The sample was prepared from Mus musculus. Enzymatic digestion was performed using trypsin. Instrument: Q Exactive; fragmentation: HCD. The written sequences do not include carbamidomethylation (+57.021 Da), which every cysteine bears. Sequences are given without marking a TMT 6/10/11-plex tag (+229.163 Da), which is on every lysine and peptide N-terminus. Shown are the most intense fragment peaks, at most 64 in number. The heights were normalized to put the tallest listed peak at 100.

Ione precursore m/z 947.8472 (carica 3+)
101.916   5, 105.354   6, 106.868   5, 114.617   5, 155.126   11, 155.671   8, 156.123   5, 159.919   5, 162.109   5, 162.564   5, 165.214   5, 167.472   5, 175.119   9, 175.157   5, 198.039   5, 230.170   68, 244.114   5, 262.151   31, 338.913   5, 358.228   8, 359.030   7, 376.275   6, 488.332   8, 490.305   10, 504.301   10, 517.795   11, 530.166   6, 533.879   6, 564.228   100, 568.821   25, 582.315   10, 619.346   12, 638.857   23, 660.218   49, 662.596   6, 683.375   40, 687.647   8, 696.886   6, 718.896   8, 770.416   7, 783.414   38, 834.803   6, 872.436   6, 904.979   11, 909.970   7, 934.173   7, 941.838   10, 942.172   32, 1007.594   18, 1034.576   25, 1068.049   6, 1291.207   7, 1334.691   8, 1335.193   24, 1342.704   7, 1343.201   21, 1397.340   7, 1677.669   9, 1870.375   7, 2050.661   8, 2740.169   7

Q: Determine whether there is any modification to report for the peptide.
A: No.

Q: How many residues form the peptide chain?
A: It contains 18 residues.

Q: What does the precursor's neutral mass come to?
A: 2840.520 Da, from (m/z − 1.00728) × 3.

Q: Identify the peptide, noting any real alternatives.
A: QKYEETQAELEASQKESR
Confidence: 99%
Not ruled out: none found

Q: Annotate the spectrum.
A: y1 175.119, intact tag 230.170, y2 262.151, b1 358.228, b4^2 504.301, y7^2 517.795, b5^2 568.821, y8^2 582.315, b6^2 619.346, y9^2 638.857, b7^2 683.375, b8^2 718.896, b9^2 783.414, parent-H2O^3 941.838, parent-NH3^3 942.172, b4 1007.594, y7 1034.576

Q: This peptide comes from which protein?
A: Myosin-4 (Myh4, Q5SX39), residues 1462 to 1479.

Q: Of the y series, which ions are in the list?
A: y1, y2, y7, y8 and y9.

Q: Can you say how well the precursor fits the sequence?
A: The m/z should be 947.8448 in theory, so the error is +2.6 ppm.

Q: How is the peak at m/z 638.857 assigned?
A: The signal at m/z 638.857 corresponds to y9^2, namely the last 9 residues (LEASQKESR), charge 2+.